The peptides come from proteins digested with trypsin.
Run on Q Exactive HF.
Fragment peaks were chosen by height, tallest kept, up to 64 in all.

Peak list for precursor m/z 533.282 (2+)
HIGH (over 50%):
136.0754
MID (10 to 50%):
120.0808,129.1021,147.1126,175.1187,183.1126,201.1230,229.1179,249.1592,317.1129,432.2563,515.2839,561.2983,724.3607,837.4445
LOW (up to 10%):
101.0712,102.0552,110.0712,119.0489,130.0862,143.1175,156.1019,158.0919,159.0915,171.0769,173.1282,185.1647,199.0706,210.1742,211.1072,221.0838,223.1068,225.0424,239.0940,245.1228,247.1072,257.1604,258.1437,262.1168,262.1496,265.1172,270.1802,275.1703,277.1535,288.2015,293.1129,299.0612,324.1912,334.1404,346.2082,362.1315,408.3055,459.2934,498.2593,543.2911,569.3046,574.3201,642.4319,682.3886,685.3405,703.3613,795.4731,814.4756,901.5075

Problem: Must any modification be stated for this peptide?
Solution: No, nothing to report.

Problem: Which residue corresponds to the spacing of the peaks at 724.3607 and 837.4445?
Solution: The gap comes to 113.0838. The residue that fits is leucine or isoleucine (L/I), residue mass 113.0841.

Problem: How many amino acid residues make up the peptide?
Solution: Its length is 9 residues.

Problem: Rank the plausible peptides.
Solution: EVLYEGLSR
Estimated probability: 0.99

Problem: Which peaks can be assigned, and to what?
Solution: 102.0552 is a1+, 136.0754 is Imm-Y, 158.0919 is y1-NH3+, 175.1187 is y1+, 201.1230 is a2+, 211.1072 is b2-H2O+, 229.1179 is b2+, 245.1228 is y2-NH3+, 249.1592 is int. LY-CO, 258.1437 is int. GLS, 262.1496 is y2+, 265.1172 is int. YE-CO, 277.1535 is int. LY, 293.1129 is int. YE, 324.1912 is b3-H2O+, 432.2563 is y4+, 543.2911 is y5-H2O+, 561.2983 is y5+, 724.3607 is y6+, 837.4445 is y7+